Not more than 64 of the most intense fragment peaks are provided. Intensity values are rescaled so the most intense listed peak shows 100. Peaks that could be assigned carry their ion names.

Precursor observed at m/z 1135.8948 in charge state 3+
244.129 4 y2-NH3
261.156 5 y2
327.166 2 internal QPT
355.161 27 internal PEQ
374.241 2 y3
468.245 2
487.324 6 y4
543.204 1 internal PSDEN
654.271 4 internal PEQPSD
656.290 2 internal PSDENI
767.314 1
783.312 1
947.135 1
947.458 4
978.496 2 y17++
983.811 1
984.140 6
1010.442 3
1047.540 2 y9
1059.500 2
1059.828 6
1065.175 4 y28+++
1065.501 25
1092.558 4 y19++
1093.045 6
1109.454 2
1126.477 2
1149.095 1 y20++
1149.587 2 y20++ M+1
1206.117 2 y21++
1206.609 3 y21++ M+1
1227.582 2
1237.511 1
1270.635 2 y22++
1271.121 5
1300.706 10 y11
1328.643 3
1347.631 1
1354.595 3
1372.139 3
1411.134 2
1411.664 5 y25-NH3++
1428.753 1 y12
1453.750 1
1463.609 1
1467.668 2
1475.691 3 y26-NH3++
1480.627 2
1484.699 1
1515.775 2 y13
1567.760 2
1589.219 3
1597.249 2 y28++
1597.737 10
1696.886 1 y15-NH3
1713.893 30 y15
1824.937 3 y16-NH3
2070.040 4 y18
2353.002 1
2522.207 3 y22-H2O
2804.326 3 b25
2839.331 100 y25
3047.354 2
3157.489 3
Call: LVPEQPSDENINNNQPTSQPRPNFSDILNK [99%]
Mods: none
Precursor mass error: +0.8 ppm
Protein match: Uncharacterized protein (SMACR_08540, A0A8S8ZXQ4)
Observed mass: 3404.663 Da
Order taken from the database: L1-V2, P3-Q5, P6-D8, N14-Q15, P16-T17, P20-R21, P22-S25, N29-K30

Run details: Sample source (organism): Sordaria macrospora. Recorded for this sample: strain: R19027 (wild type); genotype: wild type; genome: PRJNA391581; material: mycelium; time: 7 days; medium: BMM liquid medium; method: trypsin digestion, pH 8. Protein cleavage by trypsin.